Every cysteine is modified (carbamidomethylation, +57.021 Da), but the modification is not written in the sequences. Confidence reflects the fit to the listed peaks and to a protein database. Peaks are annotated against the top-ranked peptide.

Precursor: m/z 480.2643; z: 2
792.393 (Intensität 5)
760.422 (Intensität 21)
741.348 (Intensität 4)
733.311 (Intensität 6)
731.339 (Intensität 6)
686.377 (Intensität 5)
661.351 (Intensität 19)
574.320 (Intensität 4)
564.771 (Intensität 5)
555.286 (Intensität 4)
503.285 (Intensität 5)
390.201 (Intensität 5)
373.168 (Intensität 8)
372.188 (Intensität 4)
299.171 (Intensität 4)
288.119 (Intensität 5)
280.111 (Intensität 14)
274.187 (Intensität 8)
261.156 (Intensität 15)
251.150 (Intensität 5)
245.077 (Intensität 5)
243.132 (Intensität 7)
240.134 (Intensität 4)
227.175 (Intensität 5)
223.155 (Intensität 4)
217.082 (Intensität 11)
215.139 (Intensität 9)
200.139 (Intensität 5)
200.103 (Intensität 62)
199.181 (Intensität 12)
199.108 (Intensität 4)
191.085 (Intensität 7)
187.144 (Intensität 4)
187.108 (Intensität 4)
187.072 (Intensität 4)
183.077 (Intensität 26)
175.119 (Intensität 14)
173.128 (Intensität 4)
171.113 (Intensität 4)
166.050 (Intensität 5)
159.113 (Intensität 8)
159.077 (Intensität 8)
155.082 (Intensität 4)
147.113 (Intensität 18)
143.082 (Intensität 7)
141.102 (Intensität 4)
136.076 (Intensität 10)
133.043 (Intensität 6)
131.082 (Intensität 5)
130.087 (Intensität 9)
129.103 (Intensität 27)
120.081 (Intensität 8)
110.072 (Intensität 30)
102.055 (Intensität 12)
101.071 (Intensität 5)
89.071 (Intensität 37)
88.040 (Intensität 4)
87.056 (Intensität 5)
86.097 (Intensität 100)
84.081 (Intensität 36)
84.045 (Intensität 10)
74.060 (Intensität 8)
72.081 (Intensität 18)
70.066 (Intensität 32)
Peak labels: y1 +K = 147.113; y2 +N = 261.156; y3 +E = 390.201; y4 +L = 503.285; y5 +A = 574.320; y6 +S = 661.351; y7 +V = 760.422; b2 +AQ = 200.103; b3 +V = 299.171; y1-H2O = 129.103; y1-NH3 = 130.087; y3-H2O = 372.188; y3-NH3 = 373.168; b2-NH3 = 183.077; int(SA-CO) = 131.082; int(SA) = 159.077; int(VS-CO) = 159.113; int(VS) = 187.108; int(LE-CO) = 215.139; int(LE) = 243.132; imm. V = 72.081; imm. E-H2O = 84.045; imm. K-NH3 = 84.081; imm. L/I = 86.097; imm. N = 87.056; imm. Q = 101.071; imm. E = 102.055
Top candidate: AQVSALENK (prob. 99%)
Precursor error: +5.9 ppm
Intensity explained: 59%
Bonds covered: 7 of 8
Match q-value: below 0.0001
Measured neutral mass: 958.514 Da

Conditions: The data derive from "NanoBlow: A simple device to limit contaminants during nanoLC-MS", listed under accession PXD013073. Origin (species): Mus musculus. Digestion: trypsin. The fragmentation method was HCD, and the measurements were made on Q Exactive.